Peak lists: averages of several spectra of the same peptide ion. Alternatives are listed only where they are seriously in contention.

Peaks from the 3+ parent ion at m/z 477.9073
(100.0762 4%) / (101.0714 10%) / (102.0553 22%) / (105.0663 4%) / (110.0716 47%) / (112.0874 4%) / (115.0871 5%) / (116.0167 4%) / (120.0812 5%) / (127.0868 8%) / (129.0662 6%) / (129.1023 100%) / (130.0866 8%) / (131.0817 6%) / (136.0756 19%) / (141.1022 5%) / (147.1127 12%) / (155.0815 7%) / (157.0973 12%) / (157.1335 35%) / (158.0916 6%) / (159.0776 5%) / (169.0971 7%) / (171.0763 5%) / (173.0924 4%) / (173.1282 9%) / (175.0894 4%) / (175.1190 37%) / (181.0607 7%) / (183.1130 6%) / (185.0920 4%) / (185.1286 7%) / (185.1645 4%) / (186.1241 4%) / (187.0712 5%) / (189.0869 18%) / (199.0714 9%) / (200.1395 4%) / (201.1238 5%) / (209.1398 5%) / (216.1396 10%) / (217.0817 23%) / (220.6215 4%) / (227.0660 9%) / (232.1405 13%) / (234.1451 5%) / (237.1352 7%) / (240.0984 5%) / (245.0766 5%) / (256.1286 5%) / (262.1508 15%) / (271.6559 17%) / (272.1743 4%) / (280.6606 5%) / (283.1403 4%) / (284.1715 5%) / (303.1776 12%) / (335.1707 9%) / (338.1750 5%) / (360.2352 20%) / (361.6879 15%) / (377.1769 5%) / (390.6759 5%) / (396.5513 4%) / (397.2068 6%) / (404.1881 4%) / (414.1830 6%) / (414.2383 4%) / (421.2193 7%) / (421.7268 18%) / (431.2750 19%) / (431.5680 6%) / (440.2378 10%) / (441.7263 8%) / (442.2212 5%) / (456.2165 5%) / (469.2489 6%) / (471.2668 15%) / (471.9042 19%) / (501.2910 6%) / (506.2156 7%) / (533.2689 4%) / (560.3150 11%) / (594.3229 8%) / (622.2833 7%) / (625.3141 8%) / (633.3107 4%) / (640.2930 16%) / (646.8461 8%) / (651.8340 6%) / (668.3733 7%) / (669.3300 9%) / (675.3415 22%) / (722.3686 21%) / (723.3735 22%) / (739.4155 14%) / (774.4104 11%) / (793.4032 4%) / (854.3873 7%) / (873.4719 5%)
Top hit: EDGEKVVDEAGKR [0.99]
Bonds covered: 10 of 12
Explained peaks:
- y1, 175.1190
- y3, 360.2352
- y4, 431.2750
- y4++, 216.1396
- y5, 560.3150
- y5++, 280.6606
- y6, 675.3415
- y6++, 338.1750
- y7, 774.4104
- y8, 873.4719
- y9++, 501.2910
- y11++, 594.3229
- y11+++, 396.5513
- y12++, 651.8340
- b2, 245.0766
- y1-NH3, 158.0916
- y5-H2O++, 271.6559
- b2-H2O, 227.0660
- b6-H2O, 640.2930
- b8-H2O, 854.3873
- a1, 102.0553
- a2, 217.0817
- precursor-H2O+++, 471.9042
- internal-GEKV, 414.2383
- imm. R-NH3, 112.0874

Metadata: Taxonomy: Escherichia coli. Fragmentation | HCD.